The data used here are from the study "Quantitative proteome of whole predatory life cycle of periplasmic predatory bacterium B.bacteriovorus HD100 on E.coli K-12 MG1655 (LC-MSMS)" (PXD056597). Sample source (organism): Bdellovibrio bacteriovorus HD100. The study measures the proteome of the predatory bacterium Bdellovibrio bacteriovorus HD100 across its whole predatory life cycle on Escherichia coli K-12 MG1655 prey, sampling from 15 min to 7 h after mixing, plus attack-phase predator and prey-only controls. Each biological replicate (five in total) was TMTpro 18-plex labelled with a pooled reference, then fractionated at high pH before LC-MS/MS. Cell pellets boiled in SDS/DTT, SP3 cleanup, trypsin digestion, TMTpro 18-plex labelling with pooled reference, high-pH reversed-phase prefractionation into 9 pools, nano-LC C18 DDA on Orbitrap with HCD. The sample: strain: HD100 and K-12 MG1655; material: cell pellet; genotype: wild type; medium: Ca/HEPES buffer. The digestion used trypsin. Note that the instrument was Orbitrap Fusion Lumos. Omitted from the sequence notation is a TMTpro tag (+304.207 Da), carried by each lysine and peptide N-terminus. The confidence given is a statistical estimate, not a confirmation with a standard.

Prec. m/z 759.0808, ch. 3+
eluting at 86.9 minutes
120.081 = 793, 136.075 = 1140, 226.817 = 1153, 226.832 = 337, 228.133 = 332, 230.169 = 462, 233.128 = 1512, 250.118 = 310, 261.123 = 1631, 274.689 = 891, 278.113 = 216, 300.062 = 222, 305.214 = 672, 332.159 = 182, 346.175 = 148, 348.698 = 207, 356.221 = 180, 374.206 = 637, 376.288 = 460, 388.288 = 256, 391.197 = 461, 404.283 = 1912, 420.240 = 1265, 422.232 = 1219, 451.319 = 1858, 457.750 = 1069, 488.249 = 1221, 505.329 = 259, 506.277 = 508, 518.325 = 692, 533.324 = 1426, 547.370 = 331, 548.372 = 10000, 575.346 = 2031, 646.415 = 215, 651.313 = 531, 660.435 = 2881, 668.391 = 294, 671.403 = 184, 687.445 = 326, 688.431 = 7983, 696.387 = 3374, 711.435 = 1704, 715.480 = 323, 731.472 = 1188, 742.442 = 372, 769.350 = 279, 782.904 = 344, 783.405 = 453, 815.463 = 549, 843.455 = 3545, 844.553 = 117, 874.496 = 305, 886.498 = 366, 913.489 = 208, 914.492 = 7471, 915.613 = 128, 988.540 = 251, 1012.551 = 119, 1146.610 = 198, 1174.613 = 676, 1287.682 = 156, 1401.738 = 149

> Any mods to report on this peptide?
No, nothing to report.

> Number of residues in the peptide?
The peptide is 13 residues long.

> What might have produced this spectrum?
DIYFAPYLNYYPK
Estimated probability: 0.99

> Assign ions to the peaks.
y2 548.372, b5 914.492, b4 843.455, b3 696.387, y1 451.319, y3 711.435, int PY 261.123, int PY-CO 233.128, b2 533.324, b1 420.240, int PYLN 488.249, Imm-Y 136.075, y2(2+) 274.689, Imm-F 120.081, b7 1174.613, tag ion 305.214, int PYL 374.206, a4 815.463, int PYLNY 651.313, int YLN 391.197, a5 886.498, int LN 228.133, int NY-CO 250.118, y4 874.496, a3 668.391, a2 505.329, y5 988.540, int NY 278.113, a7 1146.610, int APY 332.159, y3(2+) 356.221, b8 1287.682, b9 1401.738

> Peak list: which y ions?
y1, y2, y3, y4 and y5.

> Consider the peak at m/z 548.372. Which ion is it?
The peak at m/z 548.372 comes from y2, that is, the last 2 residues (PK), charge 1+.

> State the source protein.
DUF3570 domain-containing protein (Bd0652, Q6MQ34), residues 301 to 313.

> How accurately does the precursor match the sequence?
Expected m/z 759.0813; deviation -0.7 ppm.